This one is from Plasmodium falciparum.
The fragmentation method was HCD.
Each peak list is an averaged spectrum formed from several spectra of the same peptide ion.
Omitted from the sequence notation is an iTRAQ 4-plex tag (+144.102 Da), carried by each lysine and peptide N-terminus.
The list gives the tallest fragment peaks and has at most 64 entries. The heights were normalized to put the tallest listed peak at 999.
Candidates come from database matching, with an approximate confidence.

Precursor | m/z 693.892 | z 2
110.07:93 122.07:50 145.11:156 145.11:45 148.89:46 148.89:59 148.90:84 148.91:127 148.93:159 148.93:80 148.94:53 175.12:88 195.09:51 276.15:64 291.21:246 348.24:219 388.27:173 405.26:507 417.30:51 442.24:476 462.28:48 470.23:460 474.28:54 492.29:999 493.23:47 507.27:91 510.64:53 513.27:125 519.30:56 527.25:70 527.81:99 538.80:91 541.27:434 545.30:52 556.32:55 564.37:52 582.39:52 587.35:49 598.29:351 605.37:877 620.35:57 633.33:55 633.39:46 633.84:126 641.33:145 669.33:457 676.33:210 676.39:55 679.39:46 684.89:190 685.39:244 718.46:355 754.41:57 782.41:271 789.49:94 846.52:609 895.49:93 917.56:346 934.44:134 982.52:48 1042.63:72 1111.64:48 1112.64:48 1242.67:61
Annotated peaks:
Imm-H 110.07
intact tag 145.11
internal-GH 195.09
b1 276.15
y1 291.21
y2 348.24
y3 405.26
a3 442.24
b3 470.23
y4-H2O 474.28
y4 492.29
a4 513.27
y10-NH3++ 519.30
y10++ 527.81
b4 541.27
y11++ 556.32
b5 598.29
y5 605.37
a6 641.33
b6 669.33
parent-H2O++ 684.89
parent-H2O++ M+1 685.39
y6 718.46
a7 754.41
b7 782.41
y7 789.49
y8 846.52
b8 895.49
y9 917.56
b9 982.52
y11 1111.64
y11 M+1 1112.64
Possible identities: {"MGHAGALISGGK": "very strong"}
PTMs: only the fixed ones; Chemical formula: C54[13C]6H103N17[15N]2O16S